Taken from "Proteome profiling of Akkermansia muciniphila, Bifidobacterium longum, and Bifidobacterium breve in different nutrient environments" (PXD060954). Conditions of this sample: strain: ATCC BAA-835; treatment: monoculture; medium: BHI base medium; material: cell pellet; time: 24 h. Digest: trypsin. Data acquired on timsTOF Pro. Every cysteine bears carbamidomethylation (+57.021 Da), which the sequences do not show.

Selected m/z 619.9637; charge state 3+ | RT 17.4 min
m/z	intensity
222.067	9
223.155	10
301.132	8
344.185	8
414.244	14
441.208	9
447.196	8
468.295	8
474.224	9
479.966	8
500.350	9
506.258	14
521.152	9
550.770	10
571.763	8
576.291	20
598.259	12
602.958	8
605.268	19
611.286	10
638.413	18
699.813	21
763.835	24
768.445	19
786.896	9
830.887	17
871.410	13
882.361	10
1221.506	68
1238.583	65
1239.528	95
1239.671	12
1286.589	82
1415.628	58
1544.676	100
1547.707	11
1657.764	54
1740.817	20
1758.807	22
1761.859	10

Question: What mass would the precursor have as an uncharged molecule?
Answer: Neutral mass = 3 × (m/z − 1.00728) = 1856.869 Da.

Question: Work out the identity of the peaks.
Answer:
500.350,y4
550.770,y9 2+
699.813,y12-NH3 2+
763.835,y13-H2O 2+
768.445,y6
871.410,y15-NH3 2+
1286.589,y11
1415.628,y12
1544.676,y13
1657.764,y14
1740.817,y15-H2O
1758.807,y15

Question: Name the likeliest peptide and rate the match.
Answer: VTLEEGEDGCMHLVLR
Probability correct: 99%
Could also be: none close